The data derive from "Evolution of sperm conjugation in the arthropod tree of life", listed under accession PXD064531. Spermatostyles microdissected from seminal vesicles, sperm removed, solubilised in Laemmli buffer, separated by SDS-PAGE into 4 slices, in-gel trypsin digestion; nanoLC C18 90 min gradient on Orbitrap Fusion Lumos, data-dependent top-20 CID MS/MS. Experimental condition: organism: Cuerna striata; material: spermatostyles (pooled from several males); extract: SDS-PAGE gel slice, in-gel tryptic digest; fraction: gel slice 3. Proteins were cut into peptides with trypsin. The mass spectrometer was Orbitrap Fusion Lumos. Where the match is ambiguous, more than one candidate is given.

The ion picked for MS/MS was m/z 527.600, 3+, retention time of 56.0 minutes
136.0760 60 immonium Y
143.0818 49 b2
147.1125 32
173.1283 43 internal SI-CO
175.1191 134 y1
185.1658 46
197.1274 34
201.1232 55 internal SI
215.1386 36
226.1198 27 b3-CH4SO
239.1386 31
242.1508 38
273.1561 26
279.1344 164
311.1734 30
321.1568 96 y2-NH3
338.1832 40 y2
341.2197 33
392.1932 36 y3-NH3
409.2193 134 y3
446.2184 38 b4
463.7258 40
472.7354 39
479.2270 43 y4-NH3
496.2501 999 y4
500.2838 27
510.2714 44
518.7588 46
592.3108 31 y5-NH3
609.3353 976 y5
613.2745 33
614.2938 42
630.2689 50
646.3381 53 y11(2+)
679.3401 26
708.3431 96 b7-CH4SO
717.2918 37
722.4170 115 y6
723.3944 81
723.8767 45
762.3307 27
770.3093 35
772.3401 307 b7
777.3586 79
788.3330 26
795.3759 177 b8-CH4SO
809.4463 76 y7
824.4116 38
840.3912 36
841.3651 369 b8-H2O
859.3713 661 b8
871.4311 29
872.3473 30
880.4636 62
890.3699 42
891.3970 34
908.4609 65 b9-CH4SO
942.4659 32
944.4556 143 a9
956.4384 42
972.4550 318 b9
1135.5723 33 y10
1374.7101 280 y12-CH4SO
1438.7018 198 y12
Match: AAM(ox)RPNDSIISAYR (very strong, 99%)
Molecular formula: C66H109N21O22S | Intensity explained: 79% | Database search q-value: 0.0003